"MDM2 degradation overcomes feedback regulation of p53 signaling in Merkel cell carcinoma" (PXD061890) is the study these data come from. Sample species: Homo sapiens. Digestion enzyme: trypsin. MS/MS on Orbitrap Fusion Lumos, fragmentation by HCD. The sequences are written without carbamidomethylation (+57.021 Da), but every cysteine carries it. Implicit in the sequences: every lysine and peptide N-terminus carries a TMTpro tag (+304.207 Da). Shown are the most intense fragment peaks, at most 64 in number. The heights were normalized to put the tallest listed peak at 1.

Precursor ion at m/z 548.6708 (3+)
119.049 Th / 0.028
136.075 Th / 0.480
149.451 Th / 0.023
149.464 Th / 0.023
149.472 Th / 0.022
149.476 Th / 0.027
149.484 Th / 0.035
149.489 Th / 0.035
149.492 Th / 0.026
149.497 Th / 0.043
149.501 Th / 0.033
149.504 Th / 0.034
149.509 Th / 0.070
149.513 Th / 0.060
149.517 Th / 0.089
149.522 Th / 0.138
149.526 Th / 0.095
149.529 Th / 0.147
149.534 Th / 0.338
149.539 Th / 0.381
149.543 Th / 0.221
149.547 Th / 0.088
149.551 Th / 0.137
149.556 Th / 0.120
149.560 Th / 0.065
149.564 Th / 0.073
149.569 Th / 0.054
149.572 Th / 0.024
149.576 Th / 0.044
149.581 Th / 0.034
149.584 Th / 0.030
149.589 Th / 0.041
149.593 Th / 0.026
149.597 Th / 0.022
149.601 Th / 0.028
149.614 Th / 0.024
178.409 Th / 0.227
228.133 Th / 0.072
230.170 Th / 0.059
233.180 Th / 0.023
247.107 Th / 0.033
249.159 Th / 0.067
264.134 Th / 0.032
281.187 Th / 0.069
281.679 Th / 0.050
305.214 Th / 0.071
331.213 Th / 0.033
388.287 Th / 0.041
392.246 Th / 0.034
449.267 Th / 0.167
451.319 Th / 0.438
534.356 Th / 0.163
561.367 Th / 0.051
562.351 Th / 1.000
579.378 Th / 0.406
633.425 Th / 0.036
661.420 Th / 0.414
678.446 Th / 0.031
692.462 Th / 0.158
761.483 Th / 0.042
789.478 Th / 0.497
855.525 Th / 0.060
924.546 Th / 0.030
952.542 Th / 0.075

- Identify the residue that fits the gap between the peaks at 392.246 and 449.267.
  The gap equals 57.021 and corresponds to glycine (G), which has a residue mass of 57.021.

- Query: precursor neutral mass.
  1642.991 Da, found by subtracting 1.00728 from the m/z and multiplying the difference by 3.

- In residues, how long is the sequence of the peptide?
  Residues: 9.

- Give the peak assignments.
  451.32 → y1
579.38 → y2
692.46 → y3
855.53 → y4
392.25 → b1
449.27 → b2
562.35 → b3
661.42 → b4
789.48 → b5
952.54 → b6
561.37 → y2-H2O
281.68 → y2-NH3^2
534.36 → a3
633.43 → a4
761.48 → a5
924.55 → a6
228.13 → VQ internal
136.08 → imm Y
305.21 → tag ion

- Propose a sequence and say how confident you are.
  SGIVQYLQK 99%

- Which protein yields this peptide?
  Endoplasmic reticulum aminopeptidase 1 (ERAP1, Q9NZ08), residues 459 to 467.

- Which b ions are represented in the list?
  b1, b2, b3, b4, b5 and b6.

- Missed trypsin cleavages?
  No, none.

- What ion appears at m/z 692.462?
  The peak at m/z 692.462 comes from y3, that is, the last 3 residues (LQK), charge 1+.